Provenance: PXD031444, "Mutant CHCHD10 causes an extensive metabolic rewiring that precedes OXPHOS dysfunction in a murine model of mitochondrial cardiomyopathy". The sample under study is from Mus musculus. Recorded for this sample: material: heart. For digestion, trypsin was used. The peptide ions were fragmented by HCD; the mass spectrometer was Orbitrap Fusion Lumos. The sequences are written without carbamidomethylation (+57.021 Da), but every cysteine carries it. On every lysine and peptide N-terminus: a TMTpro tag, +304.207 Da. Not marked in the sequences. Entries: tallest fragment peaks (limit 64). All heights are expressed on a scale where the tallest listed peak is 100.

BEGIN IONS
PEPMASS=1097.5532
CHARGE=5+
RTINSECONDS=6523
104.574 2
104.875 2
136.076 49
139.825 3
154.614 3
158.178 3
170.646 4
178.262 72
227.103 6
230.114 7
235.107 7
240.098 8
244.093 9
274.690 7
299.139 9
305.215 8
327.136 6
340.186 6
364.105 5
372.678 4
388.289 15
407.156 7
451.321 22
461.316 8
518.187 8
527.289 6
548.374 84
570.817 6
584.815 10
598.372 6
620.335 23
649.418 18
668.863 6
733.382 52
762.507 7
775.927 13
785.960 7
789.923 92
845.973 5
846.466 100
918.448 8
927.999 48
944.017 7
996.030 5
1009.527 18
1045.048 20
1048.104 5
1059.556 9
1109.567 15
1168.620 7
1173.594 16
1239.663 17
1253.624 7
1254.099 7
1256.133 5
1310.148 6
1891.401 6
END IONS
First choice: RHPYFYAPELLYYAEQYNEILTQCCAEADKESCLTPK
Assignment confidence: 99%
Modifications: only the fixed ones | Molecular formula: C228[13C]21H375N53[15N]6O73S3 | Calculated monoisotopic mass: 5482.7134 Da | Matched intensity: 78% | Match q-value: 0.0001 | Protein match: Albumin (Alb, P07724) | Species: Mus musculus | Measured neutral mass: 5482.730 Da
Assigned peaks: 136.076 Imm-Y, 227.103 internal PE, 230.114 internal TQ, 235.107 internal YA, 244.093 internal NE, 274.690 y2++, 299.139 internal YY-CO, 305.215 tag ion, 327.136 internal YY, 340.186 internal PEL, 407.156 internal YNE, 451.321 y1, 461.316 b1, 548.374 y2, 584.815 b6++, 598.372 b2, 620.335 b7++, 649.418 y3, 668.863 b8++, 733.382 b9++, 762.507 y4, 785.960 y8++, 789.923 b10++, 846.466 b11++, 927.999 b12++, 1009.527 b13++, 1045.048 b14++, 1109.567 b15++, 1168.620 b6, 1173.594 b16++, 1239.663 b7, 1253.624 y16++, 1310.148 y17++, 1891.401 b28-NH3++